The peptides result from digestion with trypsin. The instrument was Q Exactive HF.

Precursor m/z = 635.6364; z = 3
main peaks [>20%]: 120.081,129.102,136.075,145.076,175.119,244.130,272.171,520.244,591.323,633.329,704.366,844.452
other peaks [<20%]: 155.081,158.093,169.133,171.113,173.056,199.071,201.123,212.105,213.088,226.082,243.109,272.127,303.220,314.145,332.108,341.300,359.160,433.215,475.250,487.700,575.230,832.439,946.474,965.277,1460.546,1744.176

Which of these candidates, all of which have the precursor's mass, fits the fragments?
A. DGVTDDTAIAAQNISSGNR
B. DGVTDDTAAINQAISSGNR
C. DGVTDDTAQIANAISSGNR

(B)
b and y ions with a match: 7 for A, 9 for B and 7 for C.

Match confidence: 99%
Peak assignments: y1 (175.119), y4 (433.215), y5 (520.244), y6 (633.329), y7 (704.366), y8 (832.439), y9 (946.474), b2 (173.056), b3 (272.127), y1-NH3 (158.093), a3 (244.130), int(VT) (201.123), int(NQ) (243.109), int(NQA) (314.145), int(TDD) (332.108)